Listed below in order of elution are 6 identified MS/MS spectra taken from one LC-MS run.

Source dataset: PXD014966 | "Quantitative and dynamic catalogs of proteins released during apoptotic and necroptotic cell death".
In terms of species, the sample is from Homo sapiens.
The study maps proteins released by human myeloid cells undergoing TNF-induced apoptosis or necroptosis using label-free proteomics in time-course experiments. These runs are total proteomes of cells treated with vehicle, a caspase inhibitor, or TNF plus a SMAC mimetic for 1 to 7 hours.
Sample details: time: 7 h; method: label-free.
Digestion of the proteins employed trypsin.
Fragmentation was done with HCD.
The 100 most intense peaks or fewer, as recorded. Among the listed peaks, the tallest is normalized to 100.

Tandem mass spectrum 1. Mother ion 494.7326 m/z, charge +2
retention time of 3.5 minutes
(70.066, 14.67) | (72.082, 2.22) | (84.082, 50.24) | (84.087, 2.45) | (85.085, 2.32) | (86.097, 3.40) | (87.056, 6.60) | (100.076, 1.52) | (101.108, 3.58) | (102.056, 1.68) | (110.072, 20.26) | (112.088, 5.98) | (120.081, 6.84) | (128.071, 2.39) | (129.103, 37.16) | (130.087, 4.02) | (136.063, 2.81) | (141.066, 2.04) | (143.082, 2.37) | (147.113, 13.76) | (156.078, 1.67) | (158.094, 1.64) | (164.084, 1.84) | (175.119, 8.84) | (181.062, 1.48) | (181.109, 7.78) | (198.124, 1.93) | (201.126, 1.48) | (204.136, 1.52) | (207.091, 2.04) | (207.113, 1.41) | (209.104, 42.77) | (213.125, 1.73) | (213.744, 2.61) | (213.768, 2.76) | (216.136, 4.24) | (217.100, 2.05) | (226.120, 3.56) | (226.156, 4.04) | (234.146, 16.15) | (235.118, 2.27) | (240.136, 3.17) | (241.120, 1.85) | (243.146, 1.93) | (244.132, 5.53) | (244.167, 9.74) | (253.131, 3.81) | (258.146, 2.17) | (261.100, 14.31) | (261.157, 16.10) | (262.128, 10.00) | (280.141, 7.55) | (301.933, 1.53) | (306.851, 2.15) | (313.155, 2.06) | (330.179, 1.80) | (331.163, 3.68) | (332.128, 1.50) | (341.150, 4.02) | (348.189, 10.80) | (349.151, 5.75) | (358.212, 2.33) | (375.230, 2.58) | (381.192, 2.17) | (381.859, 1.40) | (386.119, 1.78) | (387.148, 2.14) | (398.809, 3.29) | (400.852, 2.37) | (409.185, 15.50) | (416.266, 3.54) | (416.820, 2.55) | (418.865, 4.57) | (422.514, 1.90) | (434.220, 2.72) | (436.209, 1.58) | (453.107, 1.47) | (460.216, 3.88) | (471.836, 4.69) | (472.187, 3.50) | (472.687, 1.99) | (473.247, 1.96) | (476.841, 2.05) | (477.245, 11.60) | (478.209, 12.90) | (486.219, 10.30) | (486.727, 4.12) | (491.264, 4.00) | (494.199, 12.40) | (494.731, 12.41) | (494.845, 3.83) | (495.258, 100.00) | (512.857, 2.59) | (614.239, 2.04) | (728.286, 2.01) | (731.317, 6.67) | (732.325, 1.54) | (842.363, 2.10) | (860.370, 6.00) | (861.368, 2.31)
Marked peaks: 147.113 y1 +K | 244.167 y2 +P | 358.212 y3 +N | 473.247 y4 +D | 731.317 y6 +EE | 860.370 y7 +E | 258.146 b2 +KE | 842.363 b7 | 129.103 y1-H2O | 130.087 y1-NH3 | 226.156 y2-H2O | 240.136 b2-H2O | 241.120 b2-NH3 | 614.239 b5-NH3 | 728.286 b6-NH3 | 101.108 a1 | 486.219 precursor-NH3 2+ | 70.066 imm. P | 84.082 imm. K-NH3 | 87.056 imm. N | 102.056 imm. E | 85.085 imm. K-NH3 13C | 732.325 y6 13C | 861.368 y7 13C
Best match: KEEEDNPK
Confidence in the match: confident
Mods: none

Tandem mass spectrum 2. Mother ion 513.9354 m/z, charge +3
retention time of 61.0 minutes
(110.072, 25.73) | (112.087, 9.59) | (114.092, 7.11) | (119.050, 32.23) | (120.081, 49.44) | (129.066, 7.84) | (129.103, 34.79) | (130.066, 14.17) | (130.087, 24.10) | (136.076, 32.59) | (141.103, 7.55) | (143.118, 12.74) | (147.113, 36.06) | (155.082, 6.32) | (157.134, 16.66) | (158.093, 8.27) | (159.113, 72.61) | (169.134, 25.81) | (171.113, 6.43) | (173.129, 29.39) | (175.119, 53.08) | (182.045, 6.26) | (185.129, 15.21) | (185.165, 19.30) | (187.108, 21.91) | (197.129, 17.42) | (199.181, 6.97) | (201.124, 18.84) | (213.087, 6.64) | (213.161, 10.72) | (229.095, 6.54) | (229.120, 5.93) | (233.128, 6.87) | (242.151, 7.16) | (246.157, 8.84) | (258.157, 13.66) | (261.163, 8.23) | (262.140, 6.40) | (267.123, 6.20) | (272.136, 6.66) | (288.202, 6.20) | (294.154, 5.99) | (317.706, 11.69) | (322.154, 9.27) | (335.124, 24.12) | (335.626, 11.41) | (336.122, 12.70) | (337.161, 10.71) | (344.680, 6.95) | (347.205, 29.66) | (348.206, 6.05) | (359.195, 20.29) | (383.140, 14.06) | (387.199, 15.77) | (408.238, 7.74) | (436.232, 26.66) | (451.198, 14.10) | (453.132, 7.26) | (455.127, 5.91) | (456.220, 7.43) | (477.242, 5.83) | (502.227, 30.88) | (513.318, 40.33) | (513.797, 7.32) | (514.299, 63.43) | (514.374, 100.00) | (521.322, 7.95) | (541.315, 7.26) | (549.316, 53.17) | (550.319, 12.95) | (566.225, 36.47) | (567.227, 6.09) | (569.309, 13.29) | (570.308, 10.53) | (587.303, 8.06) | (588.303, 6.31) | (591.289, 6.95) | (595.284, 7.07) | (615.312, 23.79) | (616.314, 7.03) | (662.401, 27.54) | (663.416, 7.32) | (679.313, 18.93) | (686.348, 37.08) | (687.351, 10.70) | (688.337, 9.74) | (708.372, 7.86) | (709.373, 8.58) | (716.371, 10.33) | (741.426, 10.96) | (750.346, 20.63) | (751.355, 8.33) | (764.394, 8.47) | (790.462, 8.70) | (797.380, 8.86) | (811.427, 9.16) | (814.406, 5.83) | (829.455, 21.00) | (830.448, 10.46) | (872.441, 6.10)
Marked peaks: 175.119 y1 +R | 322.154 y2 +M[Oxidation] | 451.198 y3 +E | 566.225 y4 +D | 679.313 y5 +L | 750.346 y6 +A | 337.161 b4 | 436.232 b5 +V | 549.316 b6 +L | 662.401 b7 +L | 790.462 b8 +Q | 158.093 y1-NH3 | 258.157 y2-CH4SO | 387.199 y3-CH4SO | 502.227 y4-CH4SO | 615.312 y5-CH4SO | 686.348 y6-CH4SO | 814.406 y7-CH4SO | 408.238 a5 | 521.322 a6 | 110.072 imm. H | 112.087 imm. R-NH3 | 550.319 b6 13C | 567.227 y4 13C | 616.314 y5-CH4SO 13C | 687.351 y6-CH4SO 13C | 751.355 y6 13C
Best match: AAHGVLLQALDEM[Oxidation]R
Confidence in the match: confident
Mods: oxidation on M13

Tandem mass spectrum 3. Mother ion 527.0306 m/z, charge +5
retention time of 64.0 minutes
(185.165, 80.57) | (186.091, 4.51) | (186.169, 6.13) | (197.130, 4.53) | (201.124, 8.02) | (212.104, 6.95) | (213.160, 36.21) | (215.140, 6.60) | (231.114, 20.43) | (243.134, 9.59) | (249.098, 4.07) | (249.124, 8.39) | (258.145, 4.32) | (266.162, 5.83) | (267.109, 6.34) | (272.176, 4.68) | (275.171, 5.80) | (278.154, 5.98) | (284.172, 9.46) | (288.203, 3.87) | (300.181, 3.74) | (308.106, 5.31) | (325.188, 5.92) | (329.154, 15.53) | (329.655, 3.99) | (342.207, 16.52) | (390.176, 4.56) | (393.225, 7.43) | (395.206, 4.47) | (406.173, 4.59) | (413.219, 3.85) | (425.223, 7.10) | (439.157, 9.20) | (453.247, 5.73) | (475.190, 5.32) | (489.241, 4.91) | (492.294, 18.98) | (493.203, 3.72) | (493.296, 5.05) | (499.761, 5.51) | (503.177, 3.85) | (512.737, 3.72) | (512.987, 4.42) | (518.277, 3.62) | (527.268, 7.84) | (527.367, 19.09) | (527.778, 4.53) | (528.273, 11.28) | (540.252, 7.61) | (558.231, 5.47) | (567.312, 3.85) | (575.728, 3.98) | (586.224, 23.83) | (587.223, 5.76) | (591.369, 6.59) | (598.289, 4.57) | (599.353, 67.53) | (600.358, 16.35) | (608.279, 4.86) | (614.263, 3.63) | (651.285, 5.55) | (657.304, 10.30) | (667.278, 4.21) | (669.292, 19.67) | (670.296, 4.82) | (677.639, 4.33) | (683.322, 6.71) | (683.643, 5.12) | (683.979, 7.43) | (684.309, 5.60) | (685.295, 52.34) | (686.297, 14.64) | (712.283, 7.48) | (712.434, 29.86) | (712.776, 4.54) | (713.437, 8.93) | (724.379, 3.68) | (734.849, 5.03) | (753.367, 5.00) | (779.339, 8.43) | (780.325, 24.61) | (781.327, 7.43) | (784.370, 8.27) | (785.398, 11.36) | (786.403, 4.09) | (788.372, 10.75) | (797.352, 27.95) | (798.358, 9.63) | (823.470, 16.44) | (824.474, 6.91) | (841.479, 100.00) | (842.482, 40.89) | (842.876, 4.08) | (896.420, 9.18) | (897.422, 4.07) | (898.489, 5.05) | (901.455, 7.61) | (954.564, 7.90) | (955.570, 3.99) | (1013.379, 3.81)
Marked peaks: 284.172 y2 +HK | 413.219 y3 +E | 785.398 y6 +C[Carbamidomethyl]LV | 898.489 y7 +I | 518.277 y8 2+ +H | 598.289 y9 2+ +C[Carbamidomethyl] | 734.849 y11 2+ +C[Carbamidomethyl]I | 842.876 y13 2+ +SE | 683.322 y16 3+ +PEH | 266.162 y2-H2O | 395.206 y3-H2O | 406.173 b3-H2O | 249.124 a2 | 786.403 y6 13C
Best match: EFFC[Carbamidomethyl]PEHSEC[Carbamidomethyl]IC[Carbamidomethyl]HIC[Carbamidomethyl]LVEHK
Confidence in the match: fairly confident
Mods: carbamidomethylation on C4, carbamidomethylation on C10, carbamidomethylation on C12 and carbamidomethylation on C15

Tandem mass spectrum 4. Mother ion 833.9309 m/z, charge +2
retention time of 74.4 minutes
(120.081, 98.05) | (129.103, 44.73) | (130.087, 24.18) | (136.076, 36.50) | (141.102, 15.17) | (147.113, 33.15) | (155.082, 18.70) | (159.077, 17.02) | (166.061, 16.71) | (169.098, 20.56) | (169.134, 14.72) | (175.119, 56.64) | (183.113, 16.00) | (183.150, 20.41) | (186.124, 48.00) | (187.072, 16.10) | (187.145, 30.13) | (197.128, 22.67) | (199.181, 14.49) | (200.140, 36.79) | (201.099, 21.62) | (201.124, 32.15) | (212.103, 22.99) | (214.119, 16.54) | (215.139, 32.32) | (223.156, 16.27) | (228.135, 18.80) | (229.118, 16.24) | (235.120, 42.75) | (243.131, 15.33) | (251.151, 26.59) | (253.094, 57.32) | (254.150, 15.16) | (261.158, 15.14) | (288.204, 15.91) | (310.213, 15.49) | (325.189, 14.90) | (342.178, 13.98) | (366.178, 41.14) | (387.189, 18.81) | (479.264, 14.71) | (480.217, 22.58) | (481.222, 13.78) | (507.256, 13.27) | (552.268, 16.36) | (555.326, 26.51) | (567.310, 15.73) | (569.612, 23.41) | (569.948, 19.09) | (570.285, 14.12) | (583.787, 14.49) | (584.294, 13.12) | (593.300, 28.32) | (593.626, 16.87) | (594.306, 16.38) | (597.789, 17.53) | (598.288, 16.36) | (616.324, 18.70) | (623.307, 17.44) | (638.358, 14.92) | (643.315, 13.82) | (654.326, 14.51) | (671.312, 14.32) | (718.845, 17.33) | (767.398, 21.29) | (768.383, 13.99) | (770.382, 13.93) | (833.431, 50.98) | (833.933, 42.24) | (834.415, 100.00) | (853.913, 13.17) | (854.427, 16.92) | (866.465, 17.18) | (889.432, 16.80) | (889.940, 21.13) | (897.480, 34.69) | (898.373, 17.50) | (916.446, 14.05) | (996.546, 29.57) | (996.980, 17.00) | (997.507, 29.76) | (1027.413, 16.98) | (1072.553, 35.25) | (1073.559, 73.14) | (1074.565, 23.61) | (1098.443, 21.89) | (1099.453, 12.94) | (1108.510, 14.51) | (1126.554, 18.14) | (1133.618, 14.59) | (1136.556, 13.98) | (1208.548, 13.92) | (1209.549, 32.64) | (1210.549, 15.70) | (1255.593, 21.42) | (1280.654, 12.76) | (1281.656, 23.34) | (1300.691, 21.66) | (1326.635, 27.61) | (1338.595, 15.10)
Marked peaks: 175.119 y1 +R | 555.326 y5 | 897.480 y8 +DLN | 996.546 y9 +V | 1133.618 y10 +H | 567.310 y10 2+ | 201.124 b2 +IS | 387.189 b4 +AD | 671.312 b6 +FH | 770.382 b7 +V | 768.383 y14-H2O 2+ | 183.113 b2-H2O | 254.150 b3-H2O | 833.933 precursor 2+ | 325.189 int LNP | 120.081 imm. F
Best match: ISADFHVDLNPPSVR
Confidence in the match: confident
Mods: none
Further peaks fit a co-eluting peptide: NVQAEEMVEFSSGLK (2+, m/z 834.40): 147.113 y1 | 214.119 b2 | 342.178 b3 | 767.398 y7 | 866.465 y8 | 997.507 y9 | 1126.554 y10 | 1255.593 y11 | 1326.635 y12

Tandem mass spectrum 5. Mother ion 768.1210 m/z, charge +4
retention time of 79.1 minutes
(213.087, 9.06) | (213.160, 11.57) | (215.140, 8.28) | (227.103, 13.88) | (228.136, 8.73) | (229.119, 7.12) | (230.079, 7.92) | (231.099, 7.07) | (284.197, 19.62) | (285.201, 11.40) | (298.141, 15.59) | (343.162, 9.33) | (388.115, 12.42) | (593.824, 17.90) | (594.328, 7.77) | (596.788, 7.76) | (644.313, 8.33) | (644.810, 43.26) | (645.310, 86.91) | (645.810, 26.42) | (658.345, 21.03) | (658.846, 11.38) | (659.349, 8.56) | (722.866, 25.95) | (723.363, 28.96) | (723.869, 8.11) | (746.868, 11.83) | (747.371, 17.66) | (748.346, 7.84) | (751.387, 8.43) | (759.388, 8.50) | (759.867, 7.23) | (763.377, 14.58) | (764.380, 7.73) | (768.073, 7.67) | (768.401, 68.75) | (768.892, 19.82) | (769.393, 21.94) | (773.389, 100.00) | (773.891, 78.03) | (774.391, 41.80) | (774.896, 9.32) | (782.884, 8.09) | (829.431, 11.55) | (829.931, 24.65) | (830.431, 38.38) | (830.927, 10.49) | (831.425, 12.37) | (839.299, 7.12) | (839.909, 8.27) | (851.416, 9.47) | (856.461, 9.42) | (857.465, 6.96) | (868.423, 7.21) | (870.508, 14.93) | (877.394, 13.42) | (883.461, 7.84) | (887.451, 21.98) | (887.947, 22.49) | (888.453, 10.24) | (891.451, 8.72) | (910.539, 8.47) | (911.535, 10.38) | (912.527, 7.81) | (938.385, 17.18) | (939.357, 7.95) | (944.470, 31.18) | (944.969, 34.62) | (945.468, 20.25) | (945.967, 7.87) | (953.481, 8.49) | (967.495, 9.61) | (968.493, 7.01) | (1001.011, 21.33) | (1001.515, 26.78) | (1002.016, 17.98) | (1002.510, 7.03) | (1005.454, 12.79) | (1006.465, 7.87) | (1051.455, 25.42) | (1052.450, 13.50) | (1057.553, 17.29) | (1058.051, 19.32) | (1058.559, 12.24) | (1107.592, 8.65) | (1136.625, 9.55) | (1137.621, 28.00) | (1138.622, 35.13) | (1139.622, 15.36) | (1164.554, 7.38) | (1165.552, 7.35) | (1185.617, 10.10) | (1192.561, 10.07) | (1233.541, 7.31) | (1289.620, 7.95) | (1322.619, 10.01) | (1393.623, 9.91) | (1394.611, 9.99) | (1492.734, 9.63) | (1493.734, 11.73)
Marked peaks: 870.508 y8 | 593.824 y10 2+ +C[Carbamidomethyl]R | 658.345 y11 2+ +E | 722.866 y12 2+ +E | 773.389 y13 2+ +T | 829.931 y14 2+ +I | 887.451 y15 2+ +D | 944.470 y16 2+ +N | 1001.011 y17 2+ +L | 1057.553 y18 2+ +I | 388.115 b3-H2O | 839.299 b7-H2O | 939.357 b8-NH3 | 1051.455 b9-H2O | 231.099 a2 | 343.162 int LND | 594.328 y10 2+ 13C | 658.846 y11 2+ 13C | 659.349 y11 2+ 13C2 | 723.363 y12 2+ 13C | 723.869 y12 2+ 13C2 | 773.891 y13 2+ 13C | 774.391 y13 2+ 13C2 | 774.896 y13 2+ 13C3 | 830.431 y14 2+ 13C | 830.927 y14 2+ 13C2 | 831.425 y14 2+ 13C3 | 887.947 y15 2+ 13C | 888.453 y15 2+ 13C2 | 944.969 y16 2+ 13C | 945.468 y16 2+ 13C2 | 945.967 y16 2+ 13C3 | 1001.515 y17 2+ 13C | 1002.016 y17 2+ 13C2 | 1002.510 y17 2+ 13C3 | 1052.450 b9-H2O 13C | 1058.051 y18 2+ 13C | 1058.559 y18 2+ 13C2
Best match: EEM[Oxidation]QDAHVILNDITEEC[Carbamidomethyl]RPPSSLITR
Confidence in the match: fairly confident
Mods: oxidation on M3 and carbamidomethylation on C17

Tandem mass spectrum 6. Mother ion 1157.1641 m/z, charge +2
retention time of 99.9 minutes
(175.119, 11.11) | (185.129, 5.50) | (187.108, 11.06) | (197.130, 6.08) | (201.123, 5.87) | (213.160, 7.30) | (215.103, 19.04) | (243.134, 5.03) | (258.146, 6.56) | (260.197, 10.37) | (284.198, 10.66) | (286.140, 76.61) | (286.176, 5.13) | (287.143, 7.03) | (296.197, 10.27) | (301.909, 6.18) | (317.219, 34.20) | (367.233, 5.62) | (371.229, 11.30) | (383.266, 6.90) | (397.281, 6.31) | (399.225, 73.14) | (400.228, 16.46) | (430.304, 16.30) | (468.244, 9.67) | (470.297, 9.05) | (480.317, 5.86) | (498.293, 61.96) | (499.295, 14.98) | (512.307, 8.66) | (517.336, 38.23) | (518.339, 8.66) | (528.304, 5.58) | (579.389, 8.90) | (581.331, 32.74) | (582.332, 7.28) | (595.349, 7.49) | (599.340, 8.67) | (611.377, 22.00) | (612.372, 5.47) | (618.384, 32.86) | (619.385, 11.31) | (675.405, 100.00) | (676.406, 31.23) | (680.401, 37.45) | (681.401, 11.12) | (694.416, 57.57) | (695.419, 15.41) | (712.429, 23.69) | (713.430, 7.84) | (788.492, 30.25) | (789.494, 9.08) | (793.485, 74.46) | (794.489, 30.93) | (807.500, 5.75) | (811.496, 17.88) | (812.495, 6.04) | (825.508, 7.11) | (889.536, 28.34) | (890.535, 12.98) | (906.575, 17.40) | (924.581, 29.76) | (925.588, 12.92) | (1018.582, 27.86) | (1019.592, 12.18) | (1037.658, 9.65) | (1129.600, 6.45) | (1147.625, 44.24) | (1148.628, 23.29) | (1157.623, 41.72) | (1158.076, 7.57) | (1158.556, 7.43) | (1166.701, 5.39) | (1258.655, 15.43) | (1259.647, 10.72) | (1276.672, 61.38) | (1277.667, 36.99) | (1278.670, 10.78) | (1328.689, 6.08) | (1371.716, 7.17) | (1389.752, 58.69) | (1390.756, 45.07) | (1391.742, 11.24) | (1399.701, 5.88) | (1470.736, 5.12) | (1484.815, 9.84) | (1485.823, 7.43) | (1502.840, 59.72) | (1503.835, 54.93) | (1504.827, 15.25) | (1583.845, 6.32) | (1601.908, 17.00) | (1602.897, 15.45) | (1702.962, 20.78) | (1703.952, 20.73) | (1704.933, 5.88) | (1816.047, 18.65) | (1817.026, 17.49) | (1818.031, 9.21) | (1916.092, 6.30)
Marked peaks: 260.197 y2 +LK | 317.219 y3 +G | 430.304 y4 +L | 517.336 y5 +S | 618.384 y6 +T | 675.405 y7 +G | 788.492 y8 +L | 889.536 y9 +T | 1018.582 y10 +E | 1147.625 y11 +E | 1276.672 y12 +E | 1389.752 y13 +L | 1502.840 y14 +L | 1601.908 y15 +V | 1702.962 y16 +T | 1816.047 y17 +L | 215.103 b2 +DV | 286.140 b3 +A | 399.225 b4 +L | 498.293 b5 +V | 611.377 b6 +L | 712.429 b7 +T | 811.496 b8 +V | 924.581 b9 +L | 1037.658 b10 +L | 1166.701 b11 +E | 1258.655 y12-H2O | 1484.815 y14-H2O | 694.416 b7-H2O | 793.485 b8-H2O | 906.575 b9-H2O | 187.108 a2 | 258.146 a3 | 371.229 a4 | 470.297 a5 | 185.129 int AL | 201.123 int TV | 213.160 int LV | 243.134 int LE | 284.198 int VAL | 383.266 int VALV | 397.281 int ALVL | 287.143 b3 13C | 400.228 b4 13C | 499.295 b5 13C | 518.339 y5 13C | 619.385 y6 13C | 676.406 y7 13C | 695.419 b7-H2O 13C | 713.430 b7 13C | 789.494 y8 13C | 794.489 b8-H2O 13C | 812.495 b8 13C | 890.535 y9 13C | 925.588 b9 13C | 1019.592 y10 13C | 1148.628 y11 13C | 1277.667 y12 13C | 1278.670 y12 13C2 | 1390.756 y13 13C | 1485.823 y14-H2O 13C | 1503.835 y14 13C | 1504.827 y14 13C2 | 1703.952 y16 13C
Best match: DVALVLTVLLEEETLGTSLGLK
Confidence in the match: confident
Mods: none